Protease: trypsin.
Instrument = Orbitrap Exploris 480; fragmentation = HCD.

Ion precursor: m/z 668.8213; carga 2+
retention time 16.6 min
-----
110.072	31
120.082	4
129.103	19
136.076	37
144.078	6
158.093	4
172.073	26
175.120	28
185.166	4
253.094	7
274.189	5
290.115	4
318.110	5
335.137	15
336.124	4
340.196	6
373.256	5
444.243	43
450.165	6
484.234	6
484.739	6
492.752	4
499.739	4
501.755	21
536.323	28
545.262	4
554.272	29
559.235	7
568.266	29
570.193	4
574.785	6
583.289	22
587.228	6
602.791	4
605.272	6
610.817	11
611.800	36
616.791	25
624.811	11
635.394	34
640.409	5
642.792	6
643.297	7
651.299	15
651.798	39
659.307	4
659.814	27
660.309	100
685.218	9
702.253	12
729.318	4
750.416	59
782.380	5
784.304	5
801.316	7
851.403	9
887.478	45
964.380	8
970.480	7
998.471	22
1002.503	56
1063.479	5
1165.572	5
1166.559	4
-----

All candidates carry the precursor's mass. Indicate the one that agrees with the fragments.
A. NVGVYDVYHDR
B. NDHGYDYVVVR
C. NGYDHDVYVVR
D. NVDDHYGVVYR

Selected: C, NGYDHDVYVVR.

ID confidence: 99%
Ion assignments:
175.120 y1
274.189 y2
373.256 y3
536.323 y4
635.394 y5
750.416 y6
887.478 y7
444.243 y7²⁺
1002.503 y8
501.755 y8²⁺
1165.572 y9
583.289 y9²⁺
611.800 y10²⁺
172.073 b2
335.137 b3
450.165 b4
587.228 b5
702.253 b6
801.316 b7
964.380 b8
158.093 y1-NH3
492.752 y8-H2O²⁺
602.791 y10-H2O²⁺
318.110 b3-NH3
570.193 b5-NH3
144.078 a2
659.814 prec-H2O²⁺
660.309 prec-NH3²⁺
253.094 internal DH
336.124 internal GYD
110.072 immonium H
136.076 immonium Y